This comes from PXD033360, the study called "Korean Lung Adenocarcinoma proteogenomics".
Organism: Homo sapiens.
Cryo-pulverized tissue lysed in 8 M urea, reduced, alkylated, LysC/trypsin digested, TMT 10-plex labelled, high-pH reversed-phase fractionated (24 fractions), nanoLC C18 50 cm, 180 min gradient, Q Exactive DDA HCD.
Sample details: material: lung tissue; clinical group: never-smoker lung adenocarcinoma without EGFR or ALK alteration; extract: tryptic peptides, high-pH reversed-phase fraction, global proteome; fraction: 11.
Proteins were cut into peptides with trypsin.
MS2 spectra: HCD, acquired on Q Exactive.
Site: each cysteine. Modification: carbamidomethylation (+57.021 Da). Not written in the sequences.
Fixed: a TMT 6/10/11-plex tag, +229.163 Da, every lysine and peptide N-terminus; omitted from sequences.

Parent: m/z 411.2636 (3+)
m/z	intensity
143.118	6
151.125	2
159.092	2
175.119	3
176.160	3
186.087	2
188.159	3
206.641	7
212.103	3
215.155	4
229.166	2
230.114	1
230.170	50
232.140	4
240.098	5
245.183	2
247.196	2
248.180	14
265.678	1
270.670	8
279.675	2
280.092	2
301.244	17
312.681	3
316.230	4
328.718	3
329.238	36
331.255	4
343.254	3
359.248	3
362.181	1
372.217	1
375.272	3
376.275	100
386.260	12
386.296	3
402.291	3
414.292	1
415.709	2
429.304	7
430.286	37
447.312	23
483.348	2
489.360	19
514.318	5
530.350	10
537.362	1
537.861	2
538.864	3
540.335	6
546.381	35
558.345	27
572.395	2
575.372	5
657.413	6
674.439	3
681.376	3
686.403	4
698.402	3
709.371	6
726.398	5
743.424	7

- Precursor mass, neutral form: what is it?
  It is 1230.769 Da, since (m/z − 1.00728) × 3 gives that value.

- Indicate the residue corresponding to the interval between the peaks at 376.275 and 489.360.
  A gap of 113.085 fits leucine or isoleucine (L/I), residue mass 113.084.

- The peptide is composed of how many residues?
  Peptide length = 7 residues.

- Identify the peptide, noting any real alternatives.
  VTQQGLK
Reliability: 99%
Could also be: -

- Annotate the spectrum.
    376.275 y1
  230.170 intact tag
  430.286 b2
  329.238 b1
  546.381 y3
  558.345 b3
  489.360 y2
  301.244 a1
  530.350 a3
  743.424 b5
  540.335 b3-H2O
  657.413 y4-NH3
  726.398 b5-NH3
  686.403 b4
  402.291 a2
  212.103 int TQ-H2O
  674.439 y4
  359.248 y1-NH3
  245.183 y2^2
  186.087 int QG
  230.114 int TQ

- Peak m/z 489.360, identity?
  Assignment for m/z 489.360: y2, i.e. the last 2 residues (LK), charge 1+.